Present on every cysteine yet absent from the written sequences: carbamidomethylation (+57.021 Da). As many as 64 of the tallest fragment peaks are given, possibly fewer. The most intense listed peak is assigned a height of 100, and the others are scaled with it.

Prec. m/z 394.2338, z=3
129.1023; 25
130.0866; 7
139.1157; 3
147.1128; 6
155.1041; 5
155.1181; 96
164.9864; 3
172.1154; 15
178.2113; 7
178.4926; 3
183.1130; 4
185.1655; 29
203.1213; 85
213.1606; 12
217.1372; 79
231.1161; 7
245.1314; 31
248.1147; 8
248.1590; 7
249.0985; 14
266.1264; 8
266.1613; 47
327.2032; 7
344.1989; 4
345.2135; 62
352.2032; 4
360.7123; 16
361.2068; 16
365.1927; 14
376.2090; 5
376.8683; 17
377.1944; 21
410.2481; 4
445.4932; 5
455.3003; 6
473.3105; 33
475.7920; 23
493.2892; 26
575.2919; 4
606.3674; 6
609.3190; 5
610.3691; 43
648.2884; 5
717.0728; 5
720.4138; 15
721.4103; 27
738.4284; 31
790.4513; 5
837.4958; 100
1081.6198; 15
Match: VMIVQHKPTK (almost certain, 99%)
Modified residues: none
Intensity explained: 77%
Bonds covered: 9 of 9
Protein match: cAMP-dependent protein kinase (LOC118276269, A0A9R0EQG0)
Residues: 60-69
Stretches of unproven order: none
Interpreted peaks:
- y1, 147.1128
- y2, 248.1590
- y3, 345.2135
- y4, 473.3105
- y5, 610.3691
- y6, 738.4284
- y7, 837.4958
- y8^2, 475.7920
- y9, 1081.6198
- b2, 231.1161
- b3, 344.1989
- y1-H2O, 129.1023
- y1-NH3, 130.0866
- y3-H2O, 327.2032
- y4-H2O, 455.3003
- y6-H2O, 720.4138
- y6-NH3, 721.4103
- y6-H2O^2, 360.7123
- y6-NH3^2, 361.2068
- y7-H2O^2, 410.2481
- a2, 203.1213
- internal IV-CO, 185.1655
- internal IV, 213.1606
- internal MI-CO, 217.1372
- internal MI, 245.1314
- internal QH, 266.1264
- internal HK, 266.1613
- internal VQH, 365.1927
- internal VQHK, 493.2892

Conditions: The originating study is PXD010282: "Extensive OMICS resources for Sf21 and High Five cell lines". Organisms in this study: Spodoptera frugiperda and Trichoplusia ni. Conditions of this sample: strain: High Five; material: cells; extract: tryptic peptides, high pH reversed-phase prefractionated; method: MaxQuant Andromeda peak list, HCD FTMS. Protease for the digest: trypsin. Charge deconvolution was applied to those fragments whose charge was readable.